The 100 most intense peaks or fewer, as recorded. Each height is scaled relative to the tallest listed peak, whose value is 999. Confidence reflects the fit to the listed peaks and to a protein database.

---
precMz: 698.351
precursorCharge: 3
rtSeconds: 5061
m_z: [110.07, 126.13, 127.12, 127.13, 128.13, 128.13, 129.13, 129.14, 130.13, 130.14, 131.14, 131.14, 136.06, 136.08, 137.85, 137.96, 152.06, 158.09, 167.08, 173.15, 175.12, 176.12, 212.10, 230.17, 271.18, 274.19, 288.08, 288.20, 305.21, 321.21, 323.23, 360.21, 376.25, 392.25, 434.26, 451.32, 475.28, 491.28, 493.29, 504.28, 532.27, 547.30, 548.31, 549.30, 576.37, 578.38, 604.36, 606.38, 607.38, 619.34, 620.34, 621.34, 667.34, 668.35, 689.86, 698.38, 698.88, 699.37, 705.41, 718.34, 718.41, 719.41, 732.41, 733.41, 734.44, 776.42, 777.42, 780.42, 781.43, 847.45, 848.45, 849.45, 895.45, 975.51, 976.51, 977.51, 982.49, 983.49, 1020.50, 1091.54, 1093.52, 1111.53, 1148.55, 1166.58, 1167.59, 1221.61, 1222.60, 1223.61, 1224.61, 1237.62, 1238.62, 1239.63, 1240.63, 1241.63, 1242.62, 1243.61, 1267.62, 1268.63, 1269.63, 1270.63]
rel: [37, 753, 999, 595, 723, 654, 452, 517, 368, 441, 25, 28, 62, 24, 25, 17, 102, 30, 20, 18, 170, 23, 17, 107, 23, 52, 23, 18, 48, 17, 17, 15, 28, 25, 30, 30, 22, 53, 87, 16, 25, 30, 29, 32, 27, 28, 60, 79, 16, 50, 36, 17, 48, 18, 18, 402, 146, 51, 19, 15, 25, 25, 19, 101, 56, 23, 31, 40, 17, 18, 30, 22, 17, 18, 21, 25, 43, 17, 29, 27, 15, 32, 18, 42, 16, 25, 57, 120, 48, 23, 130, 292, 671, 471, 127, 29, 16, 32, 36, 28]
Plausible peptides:
1. [TMTpro]-STLQTM[Oxidation]ESDIYTEVR (99%)
Modified residues: a TMTpro tag on the N-terminus and oxidation on M6 | Molecular formula: C82[13C]7H146N20[15N]2O33S | Bond coverage: 12 of 14 | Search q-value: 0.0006 | Source protein: Cytoskeleton-associated protein 4 (CKAP4, Q07065)
Ions assigned:
  175.12 y1 +R
  274.19 y2 +V
  504.28 y4 +TE
  667.34 y5 +Y
  780.42 y6 +I
  895.45 y7 +D
  982.49 y8 +S
  1111.53 y9 +E
  392.25 b1 +[TMTpro]-S
  493.29 b2 +T
  606.38 b3 +L
  734.44 b4 +Q
  158.09 y1-NH3
  1093.52 y9-H2O
  475.28 b2-H2O
  578.38 a3
  136.08 Y immonium
  305.21 cleaved tag
  126.13 reporter
  127.12 reporter
  127.13 reporter
  128.13 reporter
  128.13 reporter
  129.13 reporter
  129.14 reporter
  130.13 reporter
  130.14 reporter
  131.14 reporter
  131.14 reporter
  176.12 y1 iso1
  607.38 b3 iso1
  668.35 y5 iso1
  781.43 y6 iso1
  983.49 y8 iso1

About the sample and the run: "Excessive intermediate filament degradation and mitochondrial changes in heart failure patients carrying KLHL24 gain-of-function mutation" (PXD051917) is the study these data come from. The biological source of the sample is Homo sapiens. For digestion, trypsin was used. Acquisition details: instrument Orbitrap Exploris 480, fragmentation HCD.